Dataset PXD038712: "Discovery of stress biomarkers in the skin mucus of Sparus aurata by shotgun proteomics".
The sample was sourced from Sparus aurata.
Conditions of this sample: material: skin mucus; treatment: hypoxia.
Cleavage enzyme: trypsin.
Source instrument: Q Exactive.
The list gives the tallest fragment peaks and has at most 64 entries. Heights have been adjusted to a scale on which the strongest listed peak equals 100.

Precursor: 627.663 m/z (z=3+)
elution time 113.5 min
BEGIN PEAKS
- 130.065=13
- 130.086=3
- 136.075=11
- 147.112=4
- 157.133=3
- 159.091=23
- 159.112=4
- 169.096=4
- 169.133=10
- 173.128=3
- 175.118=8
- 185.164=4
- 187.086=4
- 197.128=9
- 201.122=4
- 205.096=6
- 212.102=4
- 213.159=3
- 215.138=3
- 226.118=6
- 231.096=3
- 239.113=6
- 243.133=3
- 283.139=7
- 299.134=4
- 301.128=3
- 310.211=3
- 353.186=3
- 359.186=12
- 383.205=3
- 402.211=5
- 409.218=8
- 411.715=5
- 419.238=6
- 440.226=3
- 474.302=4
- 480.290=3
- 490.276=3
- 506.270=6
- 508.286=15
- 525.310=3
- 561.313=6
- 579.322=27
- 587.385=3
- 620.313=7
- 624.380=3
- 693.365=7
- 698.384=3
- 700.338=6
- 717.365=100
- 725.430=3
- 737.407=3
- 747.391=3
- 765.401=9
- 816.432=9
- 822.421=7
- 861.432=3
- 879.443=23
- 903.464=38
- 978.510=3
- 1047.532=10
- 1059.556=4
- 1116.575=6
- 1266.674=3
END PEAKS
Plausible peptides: {"HTVAVAWGGVSVPNSPFR": 0.99}
Mods: none
Chemical formula: C86H129N25O23
Intensity explained: 78%
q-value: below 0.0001
Protein: Filamin B (FLNB, A0A671XTP3)
Observed mass: 1879.967 Da
Order not shown by the fragments: H1-T2, V3-A4, P16-F17
Peak assignments:
mz,ion
717.365,y6
903.464,y8
579.322,b6
879.443,b9
159.091,immonium W
508.286,b5
359.186,y6++
1047.532,b11-H2O
169.133,VP-CO internal
816.432,y7
197.128,VP internal
765.401,b7
175.118,y1
409.218,b4
620.313,y5
822.421,b8
700.338,y6-NH3
239.113,b2
1116.575,y11
506.270,y4
561.313,b6-H2O
419.238,y3
411.715,b8++
402.211,y3-NH3
212.102,PN internal
201.122,TV internal
1059.556,y10
299.134,PNS internal
747.391,b7-H2O
978.510,b10
861.432,b9-H2O
173.128,TV-CO internal
480.290,a5
440.226,b9++
301.128,WGG internal
383.205,b7++
490.276,b5-H2O
737.407,a7